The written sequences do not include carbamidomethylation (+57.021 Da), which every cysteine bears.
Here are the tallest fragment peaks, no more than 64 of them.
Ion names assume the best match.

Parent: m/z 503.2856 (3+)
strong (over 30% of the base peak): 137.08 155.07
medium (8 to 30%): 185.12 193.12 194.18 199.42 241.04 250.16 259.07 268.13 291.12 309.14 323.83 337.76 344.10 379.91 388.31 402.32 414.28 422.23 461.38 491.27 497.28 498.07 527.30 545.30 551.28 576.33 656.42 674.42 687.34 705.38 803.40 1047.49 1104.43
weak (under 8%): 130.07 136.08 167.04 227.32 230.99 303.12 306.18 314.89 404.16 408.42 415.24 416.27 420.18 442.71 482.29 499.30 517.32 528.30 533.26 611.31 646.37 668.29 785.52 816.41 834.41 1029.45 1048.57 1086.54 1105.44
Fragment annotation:
- 155.07: y1
- 268.13: y2
- 404.16: y3
- 461.38: y4
- 576.33: y5
- 705.38: y6
- 834.41: y7
- 482.29: y8++
- 303.12: b2
- 416.27: b3
- 545.30: b4
- 674.42: b5
- 337.76: b5++
- 803.40: b6
- 402.32: b6++
- 1047.49: b8
- 1104.43: b9
- 414.28: b10+++
- 137.08: y1-H2O
- 250.16: y2-H2O
- 687.34: y6-H2O
- 816.41: y7-H2O
- 527.30: b4-H2O
- 656.42: b5-H2O
- 1029.45: b8-H2O
- 1086.54: b9-H2O
- 668.29: b11-H2O++
- 388.31: a3
- 517.32: a4
- 646.37: a5
- 497.28: p-H2O+++
- 1048.57: b8 M+1
- 1105.44: b9 M+1
Peptide matches:
1. R[Label:13C(6)15N(4)]K[Label:13C(6)15N(2)]LEEEEDGK[Label:13C(6)15N(2)]LK[Label:13C(6)15N(2)] (secure)
Modified residues: a heavy SILAC label on R1, a heavy SILAC label on K2, a heavy SILAC label on K10 and a heavy SILAC label on K12
Formula: C38[13C]24H108N8[15N]10O23
Calculated mass: 1506.8343 Da
Precursor error: +0.4 ppm
Share of listed intensity explained: 64%
Bonds covered: 10 of 11
Protein: DNA topoisomerase 1 (TOP1, P11387)
Location: 163-174
Neutral mass: 1506.835 Da

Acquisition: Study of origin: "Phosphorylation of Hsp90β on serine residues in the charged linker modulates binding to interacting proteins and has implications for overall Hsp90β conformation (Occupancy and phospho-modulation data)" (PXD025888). The origin of the sample is Homo sapiens. Tandem mass spectra were obtained on Orbitrap Fusion. Low-resolution MS/MS; allow 0.5 m/z on fragment masses.